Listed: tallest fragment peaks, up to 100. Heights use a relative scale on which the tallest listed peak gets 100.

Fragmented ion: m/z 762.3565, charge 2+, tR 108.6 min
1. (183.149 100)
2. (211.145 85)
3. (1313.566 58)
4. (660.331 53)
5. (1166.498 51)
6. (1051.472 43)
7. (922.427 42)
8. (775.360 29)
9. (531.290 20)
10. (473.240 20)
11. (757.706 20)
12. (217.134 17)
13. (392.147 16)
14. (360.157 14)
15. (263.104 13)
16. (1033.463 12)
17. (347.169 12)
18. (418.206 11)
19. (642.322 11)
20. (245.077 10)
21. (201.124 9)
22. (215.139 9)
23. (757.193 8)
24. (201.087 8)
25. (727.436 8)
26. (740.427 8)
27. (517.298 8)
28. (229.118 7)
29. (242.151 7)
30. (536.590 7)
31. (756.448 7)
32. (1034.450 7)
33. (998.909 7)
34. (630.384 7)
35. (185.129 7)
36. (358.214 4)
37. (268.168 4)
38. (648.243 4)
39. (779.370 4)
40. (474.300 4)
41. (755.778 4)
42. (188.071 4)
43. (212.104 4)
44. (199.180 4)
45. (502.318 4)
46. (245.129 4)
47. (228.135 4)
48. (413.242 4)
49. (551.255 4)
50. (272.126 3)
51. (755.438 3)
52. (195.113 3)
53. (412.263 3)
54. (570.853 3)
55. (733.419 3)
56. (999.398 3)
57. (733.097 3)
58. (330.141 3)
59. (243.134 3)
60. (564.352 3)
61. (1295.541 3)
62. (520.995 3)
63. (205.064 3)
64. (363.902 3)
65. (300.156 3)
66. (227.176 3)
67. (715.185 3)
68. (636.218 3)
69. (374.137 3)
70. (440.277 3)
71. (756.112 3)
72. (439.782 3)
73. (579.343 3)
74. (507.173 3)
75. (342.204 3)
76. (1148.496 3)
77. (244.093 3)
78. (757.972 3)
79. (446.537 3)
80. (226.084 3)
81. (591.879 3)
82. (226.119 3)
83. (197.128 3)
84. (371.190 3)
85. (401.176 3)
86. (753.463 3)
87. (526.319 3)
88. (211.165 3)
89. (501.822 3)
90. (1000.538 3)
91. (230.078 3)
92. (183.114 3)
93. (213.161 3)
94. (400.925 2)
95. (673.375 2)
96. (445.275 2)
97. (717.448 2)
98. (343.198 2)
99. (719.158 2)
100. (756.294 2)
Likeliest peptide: [Delta:H(2)C(2)]-LAFDEFDELAGDR
Probability correct: 85%
PTMs: an acetaldehyde adduct on the N-terminus | Cleavages seen: 9 of 12 | Neutral mass: 1522.698 Da | Stretches of unproven order: L1-A2, G11-R13
Peak labels: 183.149 a2, 185.129 internal-LA, 211.145 b2, 215.139 internal-EL-CO, 242.151 internal-LAG, 243.134 internal-EL, 244.093 internal-AGD, 245.077 internal-DE, 263.104 internal-FD, 330.141 y3-NH3, 347.169 y3, 358.214 b3, 374.137 internal-FDE-H2O, 392.147 internal-FDE, 401.176 y4-NH3, 418.206 y4, 473.240 b4, 507.173 internal-DEFD, 531.290 y5, 642.322 y6-H2O, 660.331 y6, 775.360 y7, 922.427 y8, 1033.463 y9-H2O, 1034.450 y9-NH3, 1051.472 y9, 1148.496 y10-H2O, 1166.498 y10, 1313.566 y11

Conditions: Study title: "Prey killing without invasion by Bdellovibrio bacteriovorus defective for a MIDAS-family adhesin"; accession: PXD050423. Sample details: organism: Escherichia coli prey with Bdellovibrio bacteriovorus predator; strain: B. bacteriovorus HD100 Δbd0875 on E. coli S17-1; material: empty bdelloplasts enriched by Percoll gradient; genotype: predator deletion of bd0875 (MIDAS adhesin). Peptides were generated by digestion with trypsin. Fragmentation: HCD; instrument: Q Exactive.